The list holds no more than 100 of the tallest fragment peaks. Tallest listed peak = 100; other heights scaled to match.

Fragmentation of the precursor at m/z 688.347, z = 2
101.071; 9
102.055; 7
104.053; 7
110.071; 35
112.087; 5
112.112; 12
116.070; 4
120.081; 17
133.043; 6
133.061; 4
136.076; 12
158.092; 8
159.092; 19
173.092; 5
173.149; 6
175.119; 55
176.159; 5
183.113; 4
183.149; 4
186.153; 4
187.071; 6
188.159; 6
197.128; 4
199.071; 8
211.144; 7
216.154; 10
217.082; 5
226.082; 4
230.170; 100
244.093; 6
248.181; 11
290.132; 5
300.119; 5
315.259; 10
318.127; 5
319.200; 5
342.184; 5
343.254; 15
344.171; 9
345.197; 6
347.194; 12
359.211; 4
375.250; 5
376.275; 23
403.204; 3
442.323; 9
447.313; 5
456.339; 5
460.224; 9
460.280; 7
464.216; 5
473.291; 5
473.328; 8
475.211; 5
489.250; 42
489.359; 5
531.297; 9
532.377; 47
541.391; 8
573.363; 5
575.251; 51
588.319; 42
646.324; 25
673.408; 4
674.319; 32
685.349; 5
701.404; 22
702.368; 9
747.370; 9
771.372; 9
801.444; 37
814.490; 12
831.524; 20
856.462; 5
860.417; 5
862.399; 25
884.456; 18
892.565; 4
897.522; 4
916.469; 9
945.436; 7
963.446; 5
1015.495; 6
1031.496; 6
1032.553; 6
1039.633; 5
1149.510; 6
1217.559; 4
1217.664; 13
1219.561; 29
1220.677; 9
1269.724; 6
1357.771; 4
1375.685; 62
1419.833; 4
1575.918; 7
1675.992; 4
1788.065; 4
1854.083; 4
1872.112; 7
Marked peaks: 175.119 y1 +R, 702.368 y5, 801.444 y6 +V, 916.469 y7 +D, 1031.496 y8 +D, 345.197 b1 +(+229.16)-D, 460.224 b2 +D, 575.251 b3 +D, 674.319 b4 +V, 771.372 b5 +P, 884.456 b6 +L, 1015.495 b7 +M, 158.092 y1-NH3, 344.171 y2-NH3, 475.211 y3-NH3, 685.349 y5-NH3, 646.324 a4, 856.462 a6, 1375.685 precursor, 342.184 int(PLM), 104.053 imm(M), 112.087 imm(R-NH3), 159.092 imm(W), 230.170 whole tag
Likeliest peptide: (+229.16)-DDDVPLMWR, very high, 99%
Explained intensity: 41% | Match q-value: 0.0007 | Stretches of unproven order: none

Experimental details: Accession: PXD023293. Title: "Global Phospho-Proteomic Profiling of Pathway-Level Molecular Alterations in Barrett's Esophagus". Sample from Homo sapiens. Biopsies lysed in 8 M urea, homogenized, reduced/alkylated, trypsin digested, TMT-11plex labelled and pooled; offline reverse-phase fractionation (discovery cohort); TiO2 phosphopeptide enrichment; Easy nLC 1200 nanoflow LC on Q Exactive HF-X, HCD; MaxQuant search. Sample conditions: material: esophageal biopsy; multiplexed: Barrett's esophagus, paired adjacent normal and non-Barrett's control biopsies. Cleaved with trypsin. Instrument of acquisition: Q Exactive HF-X. Where isotope peaks gave a fragment's charge, it was converted to its singly charged m/z.